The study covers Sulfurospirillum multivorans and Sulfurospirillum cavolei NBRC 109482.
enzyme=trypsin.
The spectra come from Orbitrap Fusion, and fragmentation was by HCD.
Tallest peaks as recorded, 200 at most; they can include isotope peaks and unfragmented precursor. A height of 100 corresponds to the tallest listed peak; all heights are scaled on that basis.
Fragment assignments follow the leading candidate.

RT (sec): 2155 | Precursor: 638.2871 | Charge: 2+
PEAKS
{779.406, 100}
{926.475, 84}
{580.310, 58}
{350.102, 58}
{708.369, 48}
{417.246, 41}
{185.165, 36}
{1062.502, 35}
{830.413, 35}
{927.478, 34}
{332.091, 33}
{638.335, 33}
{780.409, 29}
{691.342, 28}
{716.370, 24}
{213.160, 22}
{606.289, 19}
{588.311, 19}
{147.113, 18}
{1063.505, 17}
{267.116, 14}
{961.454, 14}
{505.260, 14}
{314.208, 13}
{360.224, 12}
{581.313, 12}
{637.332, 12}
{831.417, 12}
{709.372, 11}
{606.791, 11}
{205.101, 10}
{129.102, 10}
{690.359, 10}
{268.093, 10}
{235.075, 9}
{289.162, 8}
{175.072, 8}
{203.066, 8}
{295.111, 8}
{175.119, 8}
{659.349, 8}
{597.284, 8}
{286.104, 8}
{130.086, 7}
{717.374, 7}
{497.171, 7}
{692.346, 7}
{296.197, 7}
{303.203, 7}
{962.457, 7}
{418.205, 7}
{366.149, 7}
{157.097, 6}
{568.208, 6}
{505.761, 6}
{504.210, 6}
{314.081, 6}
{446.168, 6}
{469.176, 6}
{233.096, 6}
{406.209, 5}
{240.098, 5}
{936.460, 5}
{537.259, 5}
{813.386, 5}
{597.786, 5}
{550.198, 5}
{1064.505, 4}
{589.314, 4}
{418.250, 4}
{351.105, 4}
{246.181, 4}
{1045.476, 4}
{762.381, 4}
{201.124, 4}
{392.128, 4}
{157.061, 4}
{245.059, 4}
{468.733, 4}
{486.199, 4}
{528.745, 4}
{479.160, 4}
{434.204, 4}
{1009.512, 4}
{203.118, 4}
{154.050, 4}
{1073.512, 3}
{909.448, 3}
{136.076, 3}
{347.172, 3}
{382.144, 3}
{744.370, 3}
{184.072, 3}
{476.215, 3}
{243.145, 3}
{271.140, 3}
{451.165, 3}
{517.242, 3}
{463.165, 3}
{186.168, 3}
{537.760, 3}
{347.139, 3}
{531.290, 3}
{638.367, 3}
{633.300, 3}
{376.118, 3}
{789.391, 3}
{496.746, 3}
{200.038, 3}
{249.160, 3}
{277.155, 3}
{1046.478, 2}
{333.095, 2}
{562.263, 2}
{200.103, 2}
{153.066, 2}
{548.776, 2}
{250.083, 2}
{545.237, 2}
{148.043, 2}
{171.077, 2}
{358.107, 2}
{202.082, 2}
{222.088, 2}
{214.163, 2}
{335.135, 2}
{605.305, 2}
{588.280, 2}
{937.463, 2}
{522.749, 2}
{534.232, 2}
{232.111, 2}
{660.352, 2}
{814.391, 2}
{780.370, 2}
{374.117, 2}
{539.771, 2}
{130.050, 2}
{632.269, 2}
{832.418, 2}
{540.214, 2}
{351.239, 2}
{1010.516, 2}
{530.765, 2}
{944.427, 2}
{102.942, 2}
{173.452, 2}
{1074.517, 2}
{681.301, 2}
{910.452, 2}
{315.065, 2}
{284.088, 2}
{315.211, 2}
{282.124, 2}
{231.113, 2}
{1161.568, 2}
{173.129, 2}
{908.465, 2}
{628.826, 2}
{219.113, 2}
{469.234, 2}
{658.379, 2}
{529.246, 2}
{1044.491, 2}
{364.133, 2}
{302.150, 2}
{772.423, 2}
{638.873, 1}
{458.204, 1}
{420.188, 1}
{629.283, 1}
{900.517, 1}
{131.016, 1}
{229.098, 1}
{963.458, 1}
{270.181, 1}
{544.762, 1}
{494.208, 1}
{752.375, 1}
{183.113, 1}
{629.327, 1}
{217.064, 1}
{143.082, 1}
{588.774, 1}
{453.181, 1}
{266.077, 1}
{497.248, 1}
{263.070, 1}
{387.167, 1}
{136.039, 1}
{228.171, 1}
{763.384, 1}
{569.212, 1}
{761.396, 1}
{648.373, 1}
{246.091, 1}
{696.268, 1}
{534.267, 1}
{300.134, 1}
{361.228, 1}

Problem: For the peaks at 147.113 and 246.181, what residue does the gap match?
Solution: A gap of 99.068 fits valine (V), residue mass 99.068.

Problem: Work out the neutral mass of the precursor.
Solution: It is 1274.560 Da, since (m/z − 1.00728) × 2 gives that value.

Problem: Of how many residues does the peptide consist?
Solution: Peptide length = 12 residues.

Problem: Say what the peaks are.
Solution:
* 779.406 = y8
* 926.475 = y9
* 580.310 = y6
* 350.102 = b3
* 708.369 = y7
* 417.246 = y5
* 927.478 = y9+i
* 332.091 = b3-H2O
* 780.409 = y8+i
* 691.342 = y7-NH3
* 606.289 = precursor-CH4SO²⁺
* 147.113 = y1
* 267.116 = internal M[Oxidation]F-CO
* 505.260 = y10-CH4SO²⁺
* 360.224 = y4
* 581.313 = y6+i
* 709.372 = y7+i
* 606.791 = precursor-CH4SO²⁺+i
* 129.102 = y1-H2O
* 235.075 = internal SM[Oxidation]
* 175.072 = a2
* 203.066 = b2
* 295.111 = internal M[Oxidation]F
* 286.104 = b3-CH4SO
* 130.086 = y1-NH3
* 497.171 = b4
* 692.346 = y7-NH3+i
* 303.203 = y3
* 366.149 = internal M[Oxidation]FA
* 157.097 = internal GV
* 568.208 = b5
* 505.761 = y10-CH4SO²⁺+i
* 504.210 = b5-CH4SO
* 469.176 = a4
* 537.259 = y10²⁺
* 550.198 = b5-H2O
* 418.250 = y5+i
* 351.105 = b3+i
* 246.181 = y2
* 762.381 = y8-NH3
* 528.745 = y10-NH3²⁺
* 479.160 = b4-H2O
* 1009.512 = y10-CH4SO
* 1073.512 = y10
* 909.448 = y9-NH3
* 136.076 = immonium Y
* 347.172 = internal FAQ
* 382.144 = internal SM[Oxidation]F
* 271.140 = internal GGGV
* 537.760 = y10²⁺+i
* 333.095 = b3-H2O+i
* 200.103 = internal AQ
* 335.135 = internal YGGG
* 632.269 = b6-CH4SO
* 540.214 = a5
* 1010.516 = y10-CH4SO+i
* 1074.517 = y10+i
* 910.452 = y9-NH3+i
* 219.113 = internal FA
* 529.246 = y10-NH3²⁺+i
* 364.133 = internal SM[Oxidation]F-H2O
* 420.188 = internal AQYG
* 629.283 = precursor-H2O²⁺
* 494.208 = internal M[Oxidation]FAQ
* 217.064 = internal SM[Oxidation]-H2O
* 453.181 = internal SM[Oxidation]FA
* 228.171 = y2-H2O
* 763.384 = y8-NH3+i
* 569.212 = b5+i
* 696.268 = b6
* 361.228 = y4+i

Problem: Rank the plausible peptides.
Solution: DSM[Oxidation]FAQYGGGVK (0.99)

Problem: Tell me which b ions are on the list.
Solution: b2, b3, b4, b5 and b6.

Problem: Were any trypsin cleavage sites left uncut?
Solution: It has none.

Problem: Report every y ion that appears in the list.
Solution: y1, y2, y3, y4, y5, y6, y7, y8, y9 and y10.

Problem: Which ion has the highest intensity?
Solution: The peak at m/z 779.406 belongs to y8, i.e. the last 8 residues (AQYGGGVK), charge 1+.